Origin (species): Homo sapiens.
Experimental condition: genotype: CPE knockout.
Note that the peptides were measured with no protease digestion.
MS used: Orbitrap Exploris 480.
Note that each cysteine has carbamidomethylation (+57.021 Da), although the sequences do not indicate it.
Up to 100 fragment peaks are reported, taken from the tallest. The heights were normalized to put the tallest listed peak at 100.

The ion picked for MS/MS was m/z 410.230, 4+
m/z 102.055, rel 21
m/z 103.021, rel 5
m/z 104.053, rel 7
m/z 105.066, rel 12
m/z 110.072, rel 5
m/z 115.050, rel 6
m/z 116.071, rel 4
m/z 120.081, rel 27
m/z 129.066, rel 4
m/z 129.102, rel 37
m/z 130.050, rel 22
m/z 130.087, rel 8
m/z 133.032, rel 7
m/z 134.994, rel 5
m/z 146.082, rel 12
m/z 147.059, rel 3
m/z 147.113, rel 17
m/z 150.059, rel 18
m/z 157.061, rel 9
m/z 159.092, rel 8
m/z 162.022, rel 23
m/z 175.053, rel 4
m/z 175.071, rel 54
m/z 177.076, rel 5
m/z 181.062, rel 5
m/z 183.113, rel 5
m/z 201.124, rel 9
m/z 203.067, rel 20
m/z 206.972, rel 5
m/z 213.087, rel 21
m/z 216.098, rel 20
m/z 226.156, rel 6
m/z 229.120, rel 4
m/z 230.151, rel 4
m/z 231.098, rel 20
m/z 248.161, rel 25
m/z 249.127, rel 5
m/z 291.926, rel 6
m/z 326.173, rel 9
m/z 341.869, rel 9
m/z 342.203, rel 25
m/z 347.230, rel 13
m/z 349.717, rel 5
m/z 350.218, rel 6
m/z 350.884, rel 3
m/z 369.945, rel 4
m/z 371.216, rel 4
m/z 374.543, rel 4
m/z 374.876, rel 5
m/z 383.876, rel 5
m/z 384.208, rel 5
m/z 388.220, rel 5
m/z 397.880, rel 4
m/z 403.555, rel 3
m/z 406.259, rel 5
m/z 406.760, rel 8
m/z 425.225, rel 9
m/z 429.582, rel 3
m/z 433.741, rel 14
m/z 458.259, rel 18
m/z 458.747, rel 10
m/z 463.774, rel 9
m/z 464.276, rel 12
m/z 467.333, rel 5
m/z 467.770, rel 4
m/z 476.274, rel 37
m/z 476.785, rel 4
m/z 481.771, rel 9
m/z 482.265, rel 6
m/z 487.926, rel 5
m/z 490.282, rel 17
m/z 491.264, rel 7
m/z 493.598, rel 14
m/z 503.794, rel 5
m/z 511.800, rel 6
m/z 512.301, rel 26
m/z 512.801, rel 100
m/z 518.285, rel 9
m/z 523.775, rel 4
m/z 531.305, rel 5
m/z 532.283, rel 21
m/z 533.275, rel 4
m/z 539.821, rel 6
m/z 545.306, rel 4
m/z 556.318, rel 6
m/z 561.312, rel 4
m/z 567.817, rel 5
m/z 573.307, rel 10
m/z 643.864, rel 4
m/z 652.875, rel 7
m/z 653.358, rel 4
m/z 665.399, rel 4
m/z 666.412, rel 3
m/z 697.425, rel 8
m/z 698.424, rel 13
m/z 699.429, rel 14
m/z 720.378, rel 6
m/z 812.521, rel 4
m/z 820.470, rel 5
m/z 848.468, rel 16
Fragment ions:
y1 +K	147.113
y2 +T	248.161
y3 +V	347.230
y4 +E	476.274
b2 +SQ	216.098
b4 +KF	491.264
b8(2+)	458.747
b9(2+) +F	532.283
y1-18	129.102
y1-17	130.087
y2-18	230.151
y2-17(2+)	116.071
y4-18	458.259
b9-17(2+)	523.775
b10-17(2+)	573.307
imm(E)	102.055
imm(F)	120.081
Rank 1: SQKFPKAEFVEVTK (99%)
Mods: none
Bonds covered: 8 of 13
Source protein: Albumin (ALB, P02769)
Residues: 243-256
Observed mass: 1636.891 Da
Order taken from the database: S1-Q2, K3-F4, P5-E8